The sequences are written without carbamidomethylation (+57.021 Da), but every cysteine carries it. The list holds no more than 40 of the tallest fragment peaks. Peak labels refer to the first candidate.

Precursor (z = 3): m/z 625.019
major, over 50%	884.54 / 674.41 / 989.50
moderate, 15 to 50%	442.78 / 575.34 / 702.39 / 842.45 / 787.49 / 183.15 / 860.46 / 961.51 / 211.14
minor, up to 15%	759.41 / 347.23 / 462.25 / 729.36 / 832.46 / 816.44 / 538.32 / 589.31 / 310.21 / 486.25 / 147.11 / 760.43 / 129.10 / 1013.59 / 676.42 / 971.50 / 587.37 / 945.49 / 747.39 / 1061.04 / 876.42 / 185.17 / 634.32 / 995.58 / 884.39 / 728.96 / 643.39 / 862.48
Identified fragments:
147.11,y1
347.23,y3
462.25,y4
575.34,y5
674.41,y6
787.49,y7
884.54,y8
442.78,y8^2
1013.59,y9
587.37,b5
702.39,b6
759.41,b7
860.46,b8
989.50,b9
129.10,y1-H2O
995.58,y9-H2O
842.45,b8-H2O
971.50,b9-H2O
486.25,b9-H2O^2
961.51,a9
183.15,int PI-CO
211.14,int PI
310.21,int PIV
538.32,int PIVLD
Proposed peptide: IGRLFDGTEPIVLDSLK (prob. 99%)
Monoisotopic mass: 1872.0357 Da
Explained intensity: 85%
Cleavages seen: 11 of 16
Taxon: Homo sapiens
Neutral mass: 1872.035 Da
Residues whose order the peaks leave open: I1-F5, S15-L16

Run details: The biological material was derived from Homo sapiens. Conditions of this sample: strain: U2OS; treatment: hydroxyurea; time: 24 h; extract: His10-SUMO-2 conjugate purification (denaturing). Peptides were generated by digestion with trypsin. Fragmentation mode: HCD.